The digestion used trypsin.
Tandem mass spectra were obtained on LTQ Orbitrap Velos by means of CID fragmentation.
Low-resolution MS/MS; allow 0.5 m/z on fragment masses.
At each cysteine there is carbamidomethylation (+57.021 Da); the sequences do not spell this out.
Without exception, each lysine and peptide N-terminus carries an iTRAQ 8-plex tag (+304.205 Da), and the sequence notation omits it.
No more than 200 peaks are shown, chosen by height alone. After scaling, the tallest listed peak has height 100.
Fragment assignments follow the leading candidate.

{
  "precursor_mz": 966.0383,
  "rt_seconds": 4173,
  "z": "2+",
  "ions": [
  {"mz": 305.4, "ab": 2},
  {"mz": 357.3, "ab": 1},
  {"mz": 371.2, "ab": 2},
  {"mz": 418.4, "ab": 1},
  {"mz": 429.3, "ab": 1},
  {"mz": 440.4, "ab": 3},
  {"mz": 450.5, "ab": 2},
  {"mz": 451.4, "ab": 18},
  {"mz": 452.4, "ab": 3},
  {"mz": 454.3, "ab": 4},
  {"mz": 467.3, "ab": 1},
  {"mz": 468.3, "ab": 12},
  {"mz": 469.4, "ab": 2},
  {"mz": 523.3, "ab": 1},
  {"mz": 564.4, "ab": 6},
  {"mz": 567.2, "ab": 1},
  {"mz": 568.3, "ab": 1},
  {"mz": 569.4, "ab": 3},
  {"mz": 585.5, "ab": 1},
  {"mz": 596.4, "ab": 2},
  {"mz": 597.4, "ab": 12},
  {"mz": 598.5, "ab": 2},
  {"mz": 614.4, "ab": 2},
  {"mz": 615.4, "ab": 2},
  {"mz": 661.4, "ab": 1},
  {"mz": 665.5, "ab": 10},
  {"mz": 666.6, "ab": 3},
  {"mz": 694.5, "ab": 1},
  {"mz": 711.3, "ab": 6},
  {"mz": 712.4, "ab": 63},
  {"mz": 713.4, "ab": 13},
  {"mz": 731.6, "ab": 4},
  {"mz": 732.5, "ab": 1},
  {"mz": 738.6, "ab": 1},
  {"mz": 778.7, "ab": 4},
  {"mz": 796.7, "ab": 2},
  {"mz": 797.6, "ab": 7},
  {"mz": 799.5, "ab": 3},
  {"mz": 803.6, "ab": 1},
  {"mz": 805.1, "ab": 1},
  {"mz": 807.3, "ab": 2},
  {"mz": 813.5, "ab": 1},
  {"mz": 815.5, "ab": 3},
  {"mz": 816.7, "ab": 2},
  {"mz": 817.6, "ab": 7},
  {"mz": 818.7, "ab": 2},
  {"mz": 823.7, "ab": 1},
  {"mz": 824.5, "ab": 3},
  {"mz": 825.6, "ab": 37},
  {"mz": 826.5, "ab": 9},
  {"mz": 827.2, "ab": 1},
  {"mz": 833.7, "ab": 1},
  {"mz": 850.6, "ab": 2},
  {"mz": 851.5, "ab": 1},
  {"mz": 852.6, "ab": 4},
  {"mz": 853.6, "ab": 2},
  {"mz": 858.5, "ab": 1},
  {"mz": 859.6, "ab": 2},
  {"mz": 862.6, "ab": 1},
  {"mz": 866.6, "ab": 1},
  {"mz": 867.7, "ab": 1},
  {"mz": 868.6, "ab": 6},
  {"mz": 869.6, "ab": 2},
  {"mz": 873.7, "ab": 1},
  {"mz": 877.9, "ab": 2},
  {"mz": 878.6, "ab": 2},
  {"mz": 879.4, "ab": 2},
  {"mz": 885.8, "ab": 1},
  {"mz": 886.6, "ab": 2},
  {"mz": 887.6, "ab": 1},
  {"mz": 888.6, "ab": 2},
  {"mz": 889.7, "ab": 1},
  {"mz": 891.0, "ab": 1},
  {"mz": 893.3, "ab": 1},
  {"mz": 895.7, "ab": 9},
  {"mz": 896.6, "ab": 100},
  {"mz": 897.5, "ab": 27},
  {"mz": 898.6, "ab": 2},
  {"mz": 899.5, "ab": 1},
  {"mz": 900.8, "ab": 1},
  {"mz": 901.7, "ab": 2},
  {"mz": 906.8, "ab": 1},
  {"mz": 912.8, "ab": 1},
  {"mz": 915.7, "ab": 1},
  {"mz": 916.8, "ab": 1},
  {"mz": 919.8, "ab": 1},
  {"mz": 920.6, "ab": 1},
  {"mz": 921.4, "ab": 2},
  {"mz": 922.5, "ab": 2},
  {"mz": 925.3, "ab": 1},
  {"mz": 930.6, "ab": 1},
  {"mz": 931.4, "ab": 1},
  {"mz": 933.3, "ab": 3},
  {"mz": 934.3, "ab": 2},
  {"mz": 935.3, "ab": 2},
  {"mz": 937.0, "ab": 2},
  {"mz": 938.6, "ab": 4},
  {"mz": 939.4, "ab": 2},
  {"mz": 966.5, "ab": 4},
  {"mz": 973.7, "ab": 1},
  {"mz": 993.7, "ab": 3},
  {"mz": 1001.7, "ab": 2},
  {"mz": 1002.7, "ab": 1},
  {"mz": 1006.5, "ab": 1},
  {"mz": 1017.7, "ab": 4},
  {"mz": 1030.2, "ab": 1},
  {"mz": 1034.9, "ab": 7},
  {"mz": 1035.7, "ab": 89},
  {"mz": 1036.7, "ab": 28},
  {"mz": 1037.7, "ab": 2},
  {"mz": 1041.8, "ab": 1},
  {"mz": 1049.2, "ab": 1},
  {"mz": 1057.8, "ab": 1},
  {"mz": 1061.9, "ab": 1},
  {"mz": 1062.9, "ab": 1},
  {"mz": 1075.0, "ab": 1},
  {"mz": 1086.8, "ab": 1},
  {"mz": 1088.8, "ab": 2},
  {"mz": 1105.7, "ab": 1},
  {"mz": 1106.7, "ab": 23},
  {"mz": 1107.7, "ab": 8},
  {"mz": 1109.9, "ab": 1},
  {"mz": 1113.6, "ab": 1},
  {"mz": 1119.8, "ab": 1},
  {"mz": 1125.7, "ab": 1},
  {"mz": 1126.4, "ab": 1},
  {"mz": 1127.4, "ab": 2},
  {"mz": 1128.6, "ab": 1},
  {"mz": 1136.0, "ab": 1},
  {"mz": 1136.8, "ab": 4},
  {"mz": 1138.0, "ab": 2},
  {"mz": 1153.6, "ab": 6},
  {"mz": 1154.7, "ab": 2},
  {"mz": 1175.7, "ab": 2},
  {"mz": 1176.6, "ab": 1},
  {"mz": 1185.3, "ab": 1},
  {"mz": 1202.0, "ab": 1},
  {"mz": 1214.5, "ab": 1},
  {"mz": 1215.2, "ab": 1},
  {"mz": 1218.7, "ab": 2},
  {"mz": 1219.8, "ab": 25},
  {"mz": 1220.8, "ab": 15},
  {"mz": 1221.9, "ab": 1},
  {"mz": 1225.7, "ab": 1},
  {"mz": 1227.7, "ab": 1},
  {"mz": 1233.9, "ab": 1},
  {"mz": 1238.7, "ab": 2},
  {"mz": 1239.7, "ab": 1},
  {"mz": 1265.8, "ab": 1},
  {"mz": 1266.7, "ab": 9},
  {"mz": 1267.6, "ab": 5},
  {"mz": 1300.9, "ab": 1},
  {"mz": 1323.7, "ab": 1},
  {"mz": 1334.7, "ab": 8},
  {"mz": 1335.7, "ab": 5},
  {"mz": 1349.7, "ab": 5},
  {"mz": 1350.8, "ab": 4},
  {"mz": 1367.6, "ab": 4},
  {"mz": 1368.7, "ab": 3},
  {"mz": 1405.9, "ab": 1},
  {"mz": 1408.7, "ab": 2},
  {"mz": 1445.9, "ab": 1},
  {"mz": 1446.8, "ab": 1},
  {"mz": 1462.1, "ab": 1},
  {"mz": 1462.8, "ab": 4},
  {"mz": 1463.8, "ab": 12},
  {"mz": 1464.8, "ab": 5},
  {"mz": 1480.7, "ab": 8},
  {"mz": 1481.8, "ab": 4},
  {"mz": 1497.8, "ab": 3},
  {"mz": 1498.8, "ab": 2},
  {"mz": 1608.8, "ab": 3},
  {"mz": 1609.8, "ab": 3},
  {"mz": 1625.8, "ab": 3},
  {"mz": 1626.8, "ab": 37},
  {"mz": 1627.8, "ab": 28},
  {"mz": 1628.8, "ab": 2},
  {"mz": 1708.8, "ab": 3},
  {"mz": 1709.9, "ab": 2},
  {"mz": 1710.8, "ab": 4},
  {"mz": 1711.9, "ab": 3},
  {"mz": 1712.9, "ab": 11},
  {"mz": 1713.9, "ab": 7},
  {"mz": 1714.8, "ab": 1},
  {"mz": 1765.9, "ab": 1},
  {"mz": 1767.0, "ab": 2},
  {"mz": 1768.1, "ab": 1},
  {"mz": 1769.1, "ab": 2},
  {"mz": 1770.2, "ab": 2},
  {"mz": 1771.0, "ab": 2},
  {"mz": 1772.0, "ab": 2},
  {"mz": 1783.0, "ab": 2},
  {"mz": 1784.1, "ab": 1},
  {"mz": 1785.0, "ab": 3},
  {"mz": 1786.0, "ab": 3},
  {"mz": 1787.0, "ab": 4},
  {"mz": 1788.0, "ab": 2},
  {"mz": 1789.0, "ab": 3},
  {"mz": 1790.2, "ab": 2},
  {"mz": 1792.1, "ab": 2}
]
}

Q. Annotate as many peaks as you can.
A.
896.6: b5
1035.7: y6
712.4: b3
825.6: b4
1036.7: y6 isotope
897.5: b5 isotope
1219.8: y8
1106.7: y7
451.4: y1
1220.8: y8 isotope
713.4: b3 isotope
1463.8: y10
597.4: b2
468.3: b1
665.5: y3
1266.7: b8
826.5: b4 isotope
1107.7: y7 isotope
1480.7: b10
1334.7: y9
797.6: a4
868.6: a5
1153.6: b7
564.4: y2
1335.7: y9 isotope
1464.8: y10 isotope
1267.6: b8 isotope
1349.7: b9-H2O
1481.8: b10 isotope
1017.7: y6-H2O
1462.8: b10-H2O
1367.6: b9
938.6: y5
778.7: y4
1350.8: b9-H2O isotope
440.4: a1
993.7: b6
666.6: y3 isotope
452.4: y1 isotope
1368.7: b9 isotope
569.4: a2
878.6: b5-H2O
1238.7: a8
598.5: b2 isotope
1154.7: b7 isotope
469.4: b1 isotope
879.4: b5-H2O isotope

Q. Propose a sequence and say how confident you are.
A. {"YEDLAPCITLK": "confident, 99%"}

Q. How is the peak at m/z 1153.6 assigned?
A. What appears at m/z 1153.6 is b7, namely the first 7 residues (YEDLAPC), charge 1+.